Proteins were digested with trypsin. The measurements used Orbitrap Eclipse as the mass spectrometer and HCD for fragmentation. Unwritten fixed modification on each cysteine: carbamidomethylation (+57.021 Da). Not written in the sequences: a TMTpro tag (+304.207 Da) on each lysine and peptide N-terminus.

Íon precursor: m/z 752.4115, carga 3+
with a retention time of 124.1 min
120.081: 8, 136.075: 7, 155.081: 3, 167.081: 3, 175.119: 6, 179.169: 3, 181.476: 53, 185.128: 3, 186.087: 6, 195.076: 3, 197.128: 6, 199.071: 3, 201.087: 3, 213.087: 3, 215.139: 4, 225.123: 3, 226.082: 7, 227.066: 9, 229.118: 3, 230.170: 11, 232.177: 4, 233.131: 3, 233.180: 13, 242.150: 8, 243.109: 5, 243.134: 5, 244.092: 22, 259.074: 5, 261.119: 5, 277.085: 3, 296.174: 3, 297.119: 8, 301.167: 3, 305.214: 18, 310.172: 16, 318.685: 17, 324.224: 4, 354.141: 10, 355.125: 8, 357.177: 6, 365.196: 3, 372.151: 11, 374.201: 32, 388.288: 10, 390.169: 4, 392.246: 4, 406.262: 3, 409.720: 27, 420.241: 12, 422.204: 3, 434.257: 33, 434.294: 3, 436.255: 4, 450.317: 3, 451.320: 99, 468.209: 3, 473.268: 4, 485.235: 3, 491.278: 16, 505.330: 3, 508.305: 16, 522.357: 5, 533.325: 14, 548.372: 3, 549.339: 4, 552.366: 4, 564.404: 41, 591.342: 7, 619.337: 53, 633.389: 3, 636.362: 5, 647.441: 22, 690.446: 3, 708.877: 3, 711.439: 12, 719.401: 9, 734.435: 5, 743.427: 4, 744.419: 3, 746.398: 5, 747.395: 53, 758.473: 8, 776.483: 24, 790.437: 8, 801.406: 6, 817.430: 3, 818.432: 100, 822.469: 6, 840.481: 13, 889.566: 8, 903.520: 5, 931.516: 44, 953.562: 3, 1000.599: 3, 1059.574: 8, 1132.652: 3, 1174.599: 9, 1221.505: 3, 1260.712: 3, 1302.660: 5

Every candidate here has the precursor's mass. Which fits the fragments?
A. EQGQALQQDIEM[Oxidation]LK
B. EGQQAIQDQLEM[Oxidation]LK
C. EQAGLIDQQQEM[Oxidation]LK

Result: B, EGQQAIQDQLEM[Oxidation]LK. Counting the matched b and y ions gives 13 for A, 15 for B and 5 for C.

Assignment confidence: almost certain, 99%
Peak identities: 185.128 AI internal, 186.087 GQ internal, 215.139 LE-CO internal, 225.123 LE-H2O internal, 242.150 IQ internal, 243.134 LE internal, 244.092 QD internal, 259.074 EM[Oxidation]-H2O internal, 277.085 EM[Oxidation] internal, 305.214 intact tag, 357.177 IQD internal, 372.151 QDQ internal, 390.169 LEM[Oxidation] internal, 406.262 a1, 434.257 b1, 434.294 y1-NH3, 451.320 y1, 473.268 b2-H2O, 485.235 IQDQ internal, 491.278 b2, 564.404 y2, 591.342 a3, 619.337 b3, 647.441 y3-CH4SO, 711.439 y3, 719.401 y9^2, 747.395 b4, 776.483 y4-CH4SO, 790.437 a5, 801.406 b5-NH3, 818.432 b5, 822.469 y4-H2O, 840.481 y4, 889.566 y5-CH4SO, 903.520 a6, 931.516 b6, 953.562 y5, 1059.574 b7, 1132.652 y7-CH4SO, 1174.599 b8, 1260.712 y8-CH4SO, 1302.660 b9